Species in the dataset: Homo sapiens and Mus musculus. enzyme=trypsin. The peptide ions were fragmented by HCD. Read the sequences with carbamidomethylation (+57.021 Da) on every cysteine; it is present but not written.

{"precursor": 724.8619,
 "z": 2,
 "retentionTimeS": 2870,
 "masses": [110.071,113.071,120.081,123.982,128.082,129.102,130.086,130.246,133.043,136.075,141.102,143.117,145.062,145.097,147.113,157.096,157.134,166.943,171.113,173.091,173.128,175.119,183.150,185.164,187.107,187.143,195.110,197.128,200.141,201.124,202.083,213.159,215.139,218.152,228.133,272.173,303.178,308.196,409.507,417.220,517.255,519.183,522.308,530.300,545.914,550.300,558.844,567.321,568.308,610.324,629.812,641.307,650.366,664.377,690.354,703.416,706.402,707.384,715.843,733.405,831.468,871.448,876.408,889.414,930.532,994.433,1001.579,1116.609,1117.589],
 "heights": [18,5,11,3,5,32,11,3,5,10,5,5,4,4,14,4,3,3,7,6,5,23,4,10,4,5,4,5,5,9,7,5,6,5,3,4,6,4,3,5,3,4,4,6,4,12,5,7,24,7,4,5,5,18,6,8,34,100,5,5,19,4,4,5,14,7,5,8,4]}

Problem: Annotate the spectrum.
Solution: 175.119 (y1), 703.416 (y7), 831.468 (y8), 930.532 (y9), 1001.579 (y10), 1116.609 (y11), 145.062 (b2), 202.083 (b3), 519.183 (b6), 550.300 (y11-NH3 2+), 715.843 (parent-H2O 2+)

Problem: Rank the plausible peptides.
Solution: SGGMDAVQTVTGGLR - 99%

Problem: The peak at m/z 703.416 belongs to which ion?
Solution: At m/z 703.416 the ion is y7, which denotes the last 7 residues (TVTGGLR), charge 1+.

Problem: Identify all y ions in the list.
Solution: y1, y7, y8, y9, y10 and y11.

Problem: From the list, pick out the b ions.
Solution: b2, b3 and b6.

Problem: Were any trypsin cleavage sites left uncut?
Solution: It has none.